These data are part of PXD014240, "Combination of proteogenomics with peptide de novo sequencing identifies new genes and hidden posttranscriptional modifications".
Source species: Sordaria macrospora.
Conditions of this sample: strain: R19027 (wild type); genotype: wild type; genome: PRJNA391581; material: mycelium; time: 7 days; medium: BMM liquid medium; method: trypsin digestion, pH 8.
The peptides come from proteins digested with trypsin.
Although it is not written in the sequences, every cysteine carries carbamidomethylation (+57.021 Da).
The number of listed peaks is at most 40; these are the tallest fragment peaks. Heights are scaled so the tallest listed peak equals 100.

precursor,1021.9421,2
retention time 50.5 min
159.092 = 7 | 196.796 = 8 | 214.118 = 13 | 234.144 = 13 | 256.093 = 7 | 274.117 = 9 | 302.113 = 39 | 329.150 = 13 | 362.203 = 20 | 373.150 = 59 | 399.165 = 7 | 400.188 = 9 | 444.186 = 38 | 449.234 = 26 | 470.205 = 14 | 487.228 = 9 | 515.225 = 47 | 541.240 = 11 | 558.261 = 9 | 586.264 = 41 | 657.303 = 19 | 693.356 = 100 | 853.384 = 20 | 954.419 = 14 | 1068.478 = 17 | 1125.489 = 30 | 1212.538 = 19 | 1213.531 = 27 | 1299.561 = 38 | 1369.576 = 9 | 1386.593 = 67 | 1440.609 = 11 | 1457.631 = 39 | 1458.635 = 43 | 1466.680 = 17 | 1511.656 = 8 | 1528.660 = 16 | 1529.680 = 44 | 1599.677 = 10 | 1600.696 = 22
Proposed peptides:
- DWAAAAASSSGNTCPFSGASK [highly likely]
Modified residues: only the fixed ones; Intensity explained: 81%; Backbone bonds with an ion: 15 of 20; Measured neutral mass: 2041.870 Da; Residues the ladder does not order: D1-W2, N12-T13, P15-F16, G18-A19, S20-K21
Marked peaks: 234.14 = y2 +SK | 362.20 = y4 +GA | 449.23 = y5 +S | 693.36 = y7 +PF | 853.38 = y8 +C | 1068.48 = y10 +NT | 1125.49 = y11 +G | 1212.54 = y12 +S | 1299.56 = y13 +S | 1386.59 = y14 +S | 1457.63 = y15 +A | 1528.66 = y16 +A | 302.11 = b2 +DW | 373.15 = b3 +A | 444.19 = b4 +A | 515.23 = b5 +A | 586.26 = b6 +A | 657.30 = b7 +A | 1369.58 = y14-NH3 | 1440.61 = y15-NH3 | 1511.66 = y16-NH3 | 274.12 = a2 | 487.23 = a5 | 214.12 = int. AAA | 159.09 = W immonium | 1213.53 = y12 13C | 1458.64 = y15 13C